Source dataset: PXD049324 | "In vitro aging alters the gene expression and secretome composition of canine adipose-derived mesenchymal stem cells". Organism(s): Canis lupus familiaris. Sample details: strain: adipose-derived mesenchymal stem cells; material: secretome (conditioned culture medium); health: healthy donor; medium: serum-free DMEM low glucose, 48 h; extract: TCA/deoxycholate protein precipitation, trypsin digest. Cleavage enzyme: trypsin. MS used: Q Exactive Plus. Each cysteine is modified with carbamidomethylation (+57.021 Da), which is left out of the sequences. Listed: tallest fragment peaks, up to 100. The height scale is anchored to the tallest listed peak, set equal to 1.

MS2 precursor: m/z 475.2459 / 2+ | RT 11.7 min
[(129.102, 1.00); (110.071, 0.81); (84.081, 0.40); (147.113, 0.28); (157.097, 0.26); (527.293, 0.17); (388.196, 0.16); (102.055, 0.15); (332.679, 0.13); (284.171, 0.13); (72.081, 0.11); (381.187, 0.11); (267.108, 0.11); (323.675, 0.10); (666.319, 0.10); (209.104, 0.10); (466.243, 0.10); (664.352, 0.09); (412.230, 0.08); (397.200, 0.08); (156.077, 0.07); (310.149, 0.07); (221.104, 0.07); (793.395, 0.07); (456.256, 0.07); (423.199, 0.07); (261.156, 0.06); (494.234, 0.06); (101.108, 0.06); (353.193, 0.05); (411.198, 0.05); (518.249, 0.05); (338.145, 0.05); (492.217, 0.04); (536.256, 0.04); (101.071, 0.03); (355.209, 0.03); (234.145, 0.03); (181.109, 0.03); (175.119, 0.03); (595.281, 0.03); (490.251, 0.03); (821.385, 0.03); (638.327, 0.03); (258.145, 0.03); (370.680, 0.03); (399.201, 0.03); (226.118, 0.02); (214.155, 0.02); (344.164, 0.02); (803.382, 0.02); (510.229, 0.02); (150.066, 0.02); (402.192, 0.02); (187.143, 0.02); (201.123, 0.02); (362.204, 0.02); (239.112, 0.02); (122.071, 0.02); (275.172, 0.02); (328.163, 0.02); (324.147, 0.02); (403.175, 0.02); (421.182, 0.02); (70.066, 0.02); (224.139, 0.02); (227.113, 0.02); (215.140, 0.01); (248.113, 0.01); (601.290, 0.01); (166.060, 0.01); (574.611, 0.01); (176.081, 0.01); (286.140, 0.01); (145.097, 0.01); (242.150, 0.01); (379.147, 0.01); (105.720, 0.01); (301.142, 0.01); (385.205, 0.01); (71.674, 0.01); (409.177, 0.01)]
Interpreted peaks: {"147.113": "y(1)", "284.171": "y(2)", "355.209": "y(3)", "456.256": "y(4)", "527.293": "y(5)", "664.352": "y(6)", "332.679": "y(6)(2+)", "793.395": "y(7)", "397.200": "y(7)(2+)", "157.097": "b(2)", "286.140": "b(3)", "423.199": "b(4)", "494.234": "b(5)", "595.281": "b(6)", "666.319": "b(7)", "803.382": "b(8)", "402.192": "b(8)(2+)", "323.675": "y(6)-H2O(2+)", "388.196": "y(7)-H2O(2+)", "129.102": "a(2)", "258.145": "a(3)", "638.327": "a(7)", "466.243": "p-H2O(2+)", "181.109": "internal HA-CO", "209.104": "internal HA", "239.112": "internal EH-CO", "267.108": "internal EH", "310.149": "internal HAT", "338.145": "internal EHA", "381.187": "internal HATA", "72.081": "Imm-V", "84.081": "Imm-K-NH3", "101.108": "Imm-K", "102.055": "Imm-E", "110.071": "Imm-H"}
Potential peptides:
1. GVEHATAHK 0.99
Mods: none
Chemical formula: C40H64N14O13
Theoretical neutral mass: 948.4777 Da
Error: -0.5 ppm
Backbone bonds with an ion: 7 of 8
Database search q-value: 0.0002
Residues whose order the peaks leave open: G1-V2